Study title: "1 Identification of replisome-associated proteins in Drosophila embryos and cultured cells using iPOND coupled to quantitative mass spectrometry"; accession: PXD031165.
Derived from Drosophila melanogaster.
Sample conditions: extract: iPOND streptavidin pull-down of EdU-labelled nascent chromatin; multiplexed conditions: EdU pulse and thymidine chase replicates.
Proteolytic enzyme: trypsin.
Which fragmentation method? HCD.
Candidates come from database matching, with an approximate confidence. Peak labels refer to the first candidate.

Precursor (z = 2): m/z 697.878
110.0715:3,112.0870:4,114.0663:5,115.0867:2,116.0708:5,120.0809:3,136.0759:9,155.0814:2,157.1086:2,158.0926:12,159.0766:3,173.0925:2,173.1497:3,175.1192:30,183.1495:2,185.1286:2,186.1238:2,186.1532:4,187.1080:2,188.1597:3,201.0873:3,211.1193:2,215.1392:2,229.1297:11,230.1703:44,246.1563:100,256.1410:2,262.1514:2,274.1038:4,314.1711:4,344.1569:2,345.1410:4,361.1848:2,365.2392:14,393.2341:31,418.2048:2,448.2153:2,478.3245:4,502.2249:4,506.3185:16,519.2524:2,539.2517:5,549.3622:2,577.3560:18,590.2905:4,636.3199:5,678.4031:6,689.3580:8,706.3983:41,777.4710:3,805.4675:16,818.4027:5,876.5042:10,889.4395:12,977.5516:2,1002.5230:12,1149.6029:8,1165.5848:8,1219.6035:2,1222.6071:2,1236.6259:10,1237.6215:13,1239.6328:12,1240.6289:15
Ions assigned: 175.1192 = y1 +R, 246.1563 = y2 +A, 361.1848 = y3 +D, 418.2048 = y4 +G, 519.2524 = y5 +T, 590.2905 = y6 +A, 689.3580 = y7 +V, 818.4027 = y8 +E, 889.4395 = y9 +A, 1002.5230 = y10 +L, 393.2341 = b1 +[+229.1629]-Y, 506.3185 = b2 +L, 577.3560 = b3 +A, 706.3983 = b4 +E, 805.4675 = b5 +V, 876.5042 = b6 +A, 977.5516 = b7 +T, 1149.6029 = b9 +GD, 157.1086 = y1-H2O, 158.0926 = y1-NH3, 229.1297 = y2-NH3, 344.1569 = y3-NH3, 502.2249 = y5-NH3, 365.2392 = a1, 478.3245 = a2, 549.3622 = a3, 678.4031 = a4, 777.4710 = a5, 155.0814 = internal-AT-H2O, 159.0766 = internal-TG, 173.0925 = internal-AT, 185.1286 = internal-LA, 201.0873 = internal-AE, 274.1038 = internal-TGD, 314.1711 = internal-LAE, 345.1410 = internal-ATGD, 112.0870 = imm(R-NH3), 136.0759 = imm(Y), 230.1703 = intact tag
Best match: [+229.1629]-YLAEVATGDAR, secure
Chemical formula: C58[13C]4H100N15[15N]O20
Theoretical neutral mass: 1393.7404 Da
Taxon: Drosophila melanogaster
Order not fixed by the main ion series: none